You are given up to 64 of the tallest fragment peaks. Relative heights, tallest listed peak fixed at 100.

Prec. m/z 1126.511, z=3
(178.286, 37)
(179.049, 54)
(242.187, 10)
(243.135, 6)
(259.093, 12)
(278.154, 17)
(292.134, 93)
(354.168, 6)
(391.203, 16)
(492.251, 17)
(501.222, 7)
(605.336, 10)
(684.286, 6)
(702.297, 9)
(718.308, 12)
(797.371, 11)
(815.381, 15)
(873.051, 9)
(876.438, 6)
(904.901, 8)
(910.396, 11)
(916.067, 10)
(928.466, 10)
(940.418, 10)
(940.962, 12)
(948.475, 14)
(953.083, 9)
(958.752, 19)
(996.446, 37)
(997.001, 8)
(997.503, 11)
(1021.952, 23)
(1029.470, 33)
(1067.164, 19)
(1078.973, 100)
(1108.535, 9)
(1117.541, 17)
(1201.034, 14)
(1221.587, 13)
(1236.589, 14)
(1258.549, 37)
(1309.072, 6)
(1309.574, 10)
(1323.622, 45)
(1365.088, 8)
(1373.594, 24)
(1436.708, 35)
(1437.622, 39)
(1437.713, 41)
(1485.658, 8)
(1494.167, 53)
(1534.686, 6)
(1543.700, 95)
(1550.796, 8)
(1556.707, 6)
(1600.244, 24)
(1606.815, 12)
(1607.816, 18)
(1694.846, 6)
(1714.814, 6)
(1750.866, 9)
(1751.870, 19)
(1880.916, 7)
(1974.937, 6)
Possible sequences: {"FALFDDERYAEAQHDAYNPFDTEQLVIC[+57.0215]": 0.90}
Elemental formula: C151H213N37O50S | Calculated mass: 3376.4983 Da | Matched intensity: 51% | Backbone bonds with an ion: 13 of 27 | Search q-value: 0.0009 | Protein match: RNA polymerase-associated protein RapA (rapA, P60241) | Peptide ends: one end was not made by the enzyme | Stretches of unproven order: F1-Q13, H14-D15, P19-F20
Peak annotations: b18²⁺ (1078.97), b26²⁺ (1543.70), y2 (292.13), y1 (179.05), b25²⁺ (1494.17), b24²⁺ (1437.62), b21²⁺ (1258.55), b23²⁺ (1373.59), b27²⁺ (1600.24), b17²⁺ (1021.95), y3 (391.20), b20²⁺ (1201.03), y10 (1221.59), int(PFDTEQ) (718.31), b22²⁺ M+1 (1309.57), b16²⁺ (940.42), b23-NH3²⁺ (1365.09), b15²⁺ (904.90), b25-NH3²⁺ (1485.66), b13 (1556.71), b26-H2O²⁺ (1534.69), b22²⁺ (1309.07)

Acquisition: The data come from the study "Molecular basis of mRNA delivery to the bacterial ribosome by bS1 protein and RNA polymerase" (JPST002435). The sample analysed here came from Escherichia coli. Sample details: fraction: peptide SEC fraction 7. Proteins were subjected to digestion with trypsin. Fragmentation: HCD; instrument: Orbitrap Fusion Lumos.